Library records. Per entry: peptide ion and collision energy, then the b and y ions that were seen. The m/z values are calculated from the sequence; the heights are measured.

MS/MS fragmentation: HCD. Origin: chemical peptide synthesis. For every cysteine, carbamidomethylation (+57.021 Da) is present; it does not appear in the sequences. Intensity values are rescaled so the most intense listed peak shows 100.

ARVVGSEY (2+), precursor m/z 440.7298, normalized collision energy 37
182.081 [100%] "y1" / 228.146 [10%] "b2" / 327.214 [11%] "b3" / 426.282 [11%] "b4" / 483.304 [17%] "b5" / 570.336 [25%] "b6"
699.378 [22%] "b7"

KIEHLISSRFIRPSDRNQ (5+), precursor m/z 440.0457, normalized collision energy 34
147.076 [5%] "y1" / 242.186 [1%] "b2" / 254.648 [3%] "b4^2" / 261.119 [1%] "y2" / 358.670 [3%] "y6^2" / 371.229 [3%] "b3"
417.220 [8%] "y3" / 430.234 [2%] "y10^3" / 436.720 [1%] "y7^2" / 442.263 [1%] "b11^3" / 459.244 [1%] "y11^3" / 488.255 [51%] "y12^3"
493.262 [7%] "y8^2" / 508.288 [14%] "b4" / 525.950 [100%] "y13^3" / 532.247 [2%] "y4" / 563.645 [71%] "y14^3" / 566.797 [9%] "y9^2"
606.348 [1%] "b10^2" / 609.331 [39%] "y15^3" / 619.279 [2%] "y5" / 621.372 [1%] "b5" / 652.345 [28%] "y16^3" / 716.332 [11%] "y6"
788.421 [2%] "y13^2"

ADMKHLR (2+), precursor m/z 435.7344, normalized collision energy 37
175.119 [88%] "y1" / 187.071 [8%] "b2" / 288.203 [31%] "y2" / 342.702 [10%] "y5^2" / 400.216 [7%] "y6^2" / 425.262 [100%] "y3"
553.357 [63%] "y4" / 684.397 [19%] "y5"

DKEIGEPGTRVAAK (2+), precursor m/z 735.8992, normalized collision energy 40
147.113 [9%] "y1" / 218.150 [4%] "y2" / 244.129 [30%] "b2" / 289.187 [2%] "y3" / 373.172 [48%] "b3" / 388.255 [3%] "y4"
400.243 [4%] "y8^2" / 486.256 [5%] "b4" / 544.357 [2%] "y5" / 678.386 [1%] "y13^2" / 702.426 [5%] "y7" / 799.478 [100%] "y8"
928.521 [8%] "y9" / 985.543 [56%] "y10" / 1098.627 [27%] "y11" / 1227.669 [11%] "y12"

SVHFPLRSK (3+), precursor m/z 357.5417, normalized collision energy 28
147.113 [18%] "y1" / 187.108 [10%] "b2" / 234.145 [3%] "y2" / 300.695 [24%] "y5^2" / 324.167 [12%] "b3" / 374.229 [16%] "y6^2"
390.246 [6%] "y3" / 419.240 [1%] "b7^2" / 442.759 [31%] "y7^2" / 471.235 [4%] "b4" / 492.293 [1%] "y8^2" / 503.330 [12%] "y4"
600.383 [100%] "y5" / 747.451 [27%] "y6"